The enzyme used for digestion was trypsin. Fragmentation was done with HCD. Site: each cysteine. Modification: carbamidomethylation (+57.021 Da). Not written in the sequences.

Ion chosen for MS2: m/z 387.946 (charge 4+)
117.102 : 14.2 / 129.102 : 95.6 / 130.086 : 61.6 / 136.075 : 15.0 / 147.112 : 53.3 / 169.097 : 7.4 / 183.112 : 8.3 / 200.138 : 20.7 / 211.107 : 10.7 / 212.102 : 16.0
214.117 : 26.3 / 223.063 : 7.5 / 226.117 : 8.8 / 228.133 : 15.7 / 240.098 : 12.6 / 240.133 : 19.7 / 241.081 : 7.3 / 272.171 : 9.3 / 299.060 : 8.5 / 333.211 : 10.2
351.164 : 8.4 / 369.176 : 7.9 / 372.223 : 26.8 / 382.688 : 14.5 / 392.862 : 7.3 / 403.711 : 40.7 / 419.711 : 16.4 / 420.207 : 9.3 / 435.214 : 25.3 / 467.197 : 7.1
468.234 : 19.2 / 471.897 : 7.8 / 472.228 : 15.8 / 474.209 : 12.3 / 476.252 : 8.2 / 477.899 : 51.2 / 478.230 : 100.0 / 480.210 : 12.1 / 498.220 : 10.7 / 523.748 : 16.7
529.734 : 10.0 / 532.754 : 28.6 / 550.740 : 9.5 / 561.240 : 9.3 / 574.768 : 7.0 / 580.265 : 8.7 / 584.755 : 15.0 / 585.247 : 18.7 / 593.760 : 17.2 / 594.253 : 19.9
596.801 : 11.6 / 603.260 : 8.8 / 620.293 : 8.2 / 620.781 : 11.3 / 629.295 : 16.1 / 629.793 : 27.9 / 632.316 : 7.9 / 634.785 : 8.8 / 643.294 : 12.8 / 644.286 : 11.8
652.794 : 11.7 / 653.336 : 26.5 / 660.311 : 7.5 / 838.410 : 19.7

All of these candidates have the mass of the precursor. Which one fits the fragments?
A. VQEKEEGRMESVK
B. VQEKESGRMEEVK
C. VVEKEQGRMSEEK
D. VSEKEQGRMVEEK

Option: A; peptide: VQEKEEGRMESVK.

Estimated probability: 99%
Assignments:
147.112	y1
333.211	y3
403.711	y7++
468.234	y8++
532.754	y9++
596.801	y10++
228.133	b2
129.102	y1-H2O
130.086	y1-NH3
523.748	y9-H2O++
211.107	b2-NH3
643.294	b11-H2O++
200.138	a2
474.209	int(EGRM)